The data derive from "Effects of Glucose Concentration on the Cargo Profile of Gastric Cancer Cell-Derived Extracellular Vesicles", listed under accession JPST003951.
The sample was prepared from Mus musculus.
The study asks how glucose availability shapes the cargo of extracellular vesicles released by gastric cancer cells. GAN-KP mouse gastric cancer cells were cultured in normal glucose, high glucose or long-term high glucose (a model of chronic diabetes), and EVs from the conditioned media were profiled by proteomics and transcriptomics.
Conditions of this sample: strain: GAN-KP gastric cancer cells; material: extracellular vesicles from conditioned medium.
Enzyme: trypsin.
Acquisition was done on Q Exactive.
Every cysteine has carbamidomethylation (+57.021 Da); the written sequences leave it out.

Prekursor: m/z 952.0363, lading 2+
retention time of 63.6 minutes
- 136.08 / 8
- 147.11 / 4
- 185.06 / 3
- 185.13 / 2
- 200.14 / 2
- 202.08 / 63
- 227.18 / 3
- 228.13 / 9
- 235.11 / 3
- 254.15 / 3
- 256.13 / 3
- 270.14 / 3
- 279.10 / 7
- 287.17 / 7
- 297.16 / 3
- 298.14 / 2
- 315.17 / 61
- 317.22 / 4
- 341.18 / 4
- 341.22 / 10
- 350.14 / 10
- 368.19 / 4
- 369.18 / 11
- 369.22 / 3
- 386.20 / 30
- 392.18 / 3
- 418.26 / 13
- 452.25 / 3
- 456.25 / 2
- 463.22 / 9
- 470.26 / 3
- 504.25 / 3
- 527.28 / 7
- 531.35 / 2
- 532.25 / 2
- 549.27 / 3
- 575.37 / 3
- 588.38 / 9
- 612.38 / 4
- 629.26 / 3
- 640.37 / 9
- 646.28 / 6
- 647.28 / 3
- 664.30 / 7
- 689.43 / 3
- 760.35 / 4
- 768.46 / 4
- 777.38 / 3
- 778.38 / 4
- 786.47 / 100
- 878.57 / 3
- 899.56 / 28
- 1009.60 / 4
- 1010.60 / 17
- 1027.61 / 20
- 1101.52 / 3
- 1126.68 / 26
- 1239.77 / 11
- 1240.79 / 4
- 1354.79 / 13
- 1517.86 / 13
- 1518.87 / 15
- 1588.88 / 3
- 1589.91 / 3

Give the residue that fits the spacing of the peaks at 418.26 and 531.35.
The two peaks differ by 113.09; this matches leucine or isoleucine (L/I), residue mass 113.08.

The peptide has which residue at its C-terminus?
Lysine (K).

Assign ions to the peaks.
y1 +K (147.11); y3 +GI (317.22); y4 +T (418.26); y5 +L (531.35); y6 +G (588.38); y8 +PT (786.47); y9 +L (899.56); y10 +Q (1027.61); y11 +V (1126.68); y12 +I (1239.77); y13 +D (1354.79); y14 +Y (1517.86); y15 +A (1588.88); b2 +SN (202.08); b3 +L (315.17); b4 +A (386.20); b5 +Y (549.27); b6 +D (664.30); b7 +I (777.38); y8-H2O (768.46); y10-H2O (1009.60); y10-NH3 (1010.60); b2-NH3 (185.06); b3-H2O (297.16); b3-NH3 (298.14); b4-H2O (368.19); b4-NH3 (369.18); b5-NH3 (532.25); b6-H2O (646.28); b7-NH3 (760.35); a3 (287.17); int LA (185.13); int NL-CO (200.14); int NL (228.13); int AY (235.11); int PTG (256.13); int YD (279.10); int IVQ (341.22); int AYD (350.14); int LPTG (369.22); int YDI (392.18); int DIVQ (456.25); int LAYD (463.22); int PTGLT (470.26); int PTGLTG (527.28); imm. Y (136.08); y14 13C (1518.87)

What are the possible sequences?
SNLAYDIVQLPTGLTGIK 0.99